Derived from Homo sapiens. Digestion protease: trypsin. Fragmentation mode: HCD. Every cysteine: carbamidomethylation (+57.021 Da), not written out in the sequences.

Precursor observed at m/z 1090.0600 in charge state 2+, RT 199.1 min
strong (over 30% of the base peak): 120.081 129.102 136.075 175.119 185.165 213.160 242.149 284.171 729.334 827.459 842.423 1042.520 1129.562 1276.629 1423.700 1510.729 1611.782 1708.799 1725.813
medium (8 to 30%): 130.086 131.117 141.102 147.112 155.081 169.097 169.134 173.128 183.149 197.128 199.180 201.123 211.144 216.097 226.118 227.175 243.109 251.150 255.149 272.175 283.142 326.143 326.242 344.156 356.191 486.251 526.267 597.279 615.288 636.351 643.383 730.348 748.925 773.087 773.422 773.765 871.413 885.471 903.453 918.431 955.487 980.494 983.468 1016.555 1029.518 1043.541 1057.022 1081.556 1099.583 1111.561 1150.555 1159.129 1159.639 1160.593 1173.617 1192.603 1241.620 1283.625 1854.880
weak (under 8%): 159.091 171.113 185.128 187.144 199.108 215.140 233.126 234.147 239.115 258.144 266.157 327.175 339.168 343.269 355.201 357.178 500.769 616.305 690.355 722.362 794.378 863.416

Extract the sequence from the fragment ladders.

From precursor m/z 1090.0600 and charge 2+, the neutral mass comes to 2178.105 Da.

y-ion ladder, read starting at the C-terminus, from H2O plus a proton (19.018):
y1 147.112: +128.094 = K
y2 284.171: +137.059 = H
y4 486.251: +202.080 = tentatively A + M, or T + T, order unknown
y5 615.288: +129.037 = E
y6 729.334: +114.046 = N
y7 842.423: +113.089 = L/I
y8 955.487: +113.064 = L/I
y9 1042.520: +87.033 = S
y10 1129.562: +87.042 = S
y11 1276.629: +147.067 = F
y12 1423.700: +147.071 = F
y13 1510.729: +87.029 = S
y14 1611.782: +101.053 = T
y15 1725.813: +114.031 = N
MH+ - last y ion: 453.30 = an unassigned stretch

Series: b; read from: N-terminus; start: a proton (1.007):
b2 213.160: +212.153 = tentatively L/I + V, order unknown
b3 326.242: +113.082 = L/I

Given the precursor mass, the b ion at 326.242 and the y ion at 1725.813 break bonds that are 128.06 apart: Q

Result: (212.153 Da)LQNTSFFSSLLNE(202.080 Da)HK, incomplete where a mass is shown. L is written for L/I.

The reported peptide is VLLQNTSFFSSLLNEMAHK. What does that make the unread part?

The gap of 212.153 is VL, calculated 212.152.
The gap of 202.080 is MA, calculated 202.078.
The peptide's calculated mass is 2178.114 Da.

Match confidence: 0.99
Peak assignments: immonium F at 120.08; y1-H2O at 129.10; y1-NH3 at 130.09; y1 at 147.11; internal-SL-CO at 173.13; a2 at 185.17; internal-LL-CO at 199.18; internal-SL at 201.12; b2 at 213.16; internal-NT at 216.10; internal-LL at 227.18; internal-LQ at 242.15; internal-QN at 243.11; y2 at 284.17; internal-QNT-H2O at 326.14; b3 at 326.24; internal-QNT at 344.16; internal-LQN at 356.19; internal-LNE at 357.18; y4 at 486.25; y5-H2O at 597.28; y5 at 615.29; y6 at 729.33; y7 at 842.42; y15^2+ at 863.42; b8-H2O at 885.47; y16-H2O^2+ at 918.43; y8 at 955.49; y9 at 1042.52; precursor-NH3^2+ at 1081.56; y10-H2O at 1111.56; y10 at 1129.56; y11 at 1276.63; y12 at 1423.70; y13 at 1510.73; y14 at 1611.78; y15-NH3 at 1708.80; y15 at 1725.81